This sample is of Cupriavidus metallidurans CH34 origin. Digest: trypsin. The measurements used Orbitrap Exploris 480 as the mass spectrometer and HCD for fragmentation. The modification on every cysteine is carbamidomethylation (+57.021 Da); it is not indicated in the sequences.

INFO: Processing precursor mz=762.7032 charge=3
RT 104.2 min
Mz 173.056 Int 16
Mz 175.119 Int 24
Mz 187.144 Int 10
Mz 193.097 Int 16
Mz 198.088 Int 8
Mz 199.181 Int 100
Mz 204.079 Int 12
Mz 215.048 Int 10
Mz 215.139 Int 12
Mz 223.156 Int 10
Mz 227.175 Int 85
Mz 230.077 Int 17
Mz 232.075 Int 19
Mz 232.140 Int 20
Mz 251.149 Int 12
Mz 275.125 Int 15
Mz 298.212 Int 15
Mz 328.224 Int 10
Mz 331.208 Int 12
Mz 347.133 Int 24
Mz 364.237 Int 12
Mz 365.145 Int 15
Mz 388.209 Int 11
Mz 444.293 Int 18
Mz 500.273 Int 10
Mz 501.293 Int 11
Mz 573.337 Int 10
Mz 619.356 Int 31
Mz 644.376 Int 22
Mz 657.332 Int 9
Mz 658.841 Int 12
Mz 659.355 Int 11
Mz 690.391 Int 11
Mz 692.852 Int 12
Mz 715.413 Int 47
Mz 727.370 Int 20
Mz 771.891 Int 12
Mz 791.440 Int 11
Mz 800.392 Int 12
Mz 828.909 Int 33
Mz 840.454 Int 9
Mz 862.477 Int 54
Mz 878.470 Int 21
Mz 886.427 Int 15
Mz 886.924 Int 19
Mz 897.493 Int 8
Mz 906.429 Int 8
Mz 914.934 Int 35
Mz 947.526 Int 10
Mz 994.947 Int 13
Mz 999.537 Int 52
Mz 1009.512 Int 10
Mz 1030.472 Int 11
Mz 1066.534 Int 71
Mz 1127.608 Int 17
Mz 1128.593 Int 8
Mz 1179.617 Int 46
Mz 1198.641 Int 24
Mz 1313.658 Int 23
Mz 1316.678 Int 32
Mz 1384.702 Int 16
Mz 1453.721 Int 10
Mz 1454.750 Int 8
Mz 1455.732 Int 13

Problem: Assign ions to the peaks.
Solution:
y1 +R 175.119
y2 +G 232.140
y3 +V 331.208
y4 +L 444.293
y5 +E 573.337
y6 +A 644.376
y7 +A 715.413
y8 +F 862.477
y9 +H 999.537
y9^2 500.273
y10 +Q 1127.608
y11 +A 1198.641
y12 +D 1313.658
y12^2 657.332
y13 +A 1384.702
y13^2 692.852
y14 +A 1455.732
y15^2 +S 771.891
y16^2 +G 800.392
y17^2 +G 828.909
y18^2 +N[Deamidated] 886.427
y19^2 +G 914.934
y20^2 +C 994.947
y21^2 +A 1030.472
b2 +IL 227.175
b3 +A 298.212
y19-17^2 906.429
a2 199.181
internal GN[Deamidated] 173.056
internal AC-28 204.079
internal GN[Deamidated]G 230.077
internal AC 232.075
y18^2 iso1 886.924

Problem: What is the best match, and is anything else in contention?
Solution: ILACGN[Deamidated]GGSAADAQHFAAELVGR [confident]

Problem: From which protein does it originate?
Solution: Phosphoheptose isomerase (yraO, Q1LHS5), residues 45 to 67.

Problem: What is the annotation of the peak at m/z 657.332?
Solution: The m/z 657.332 peak is y12^2, meaning the last 12 residues (DAQHFAAELVGR), charge 2+.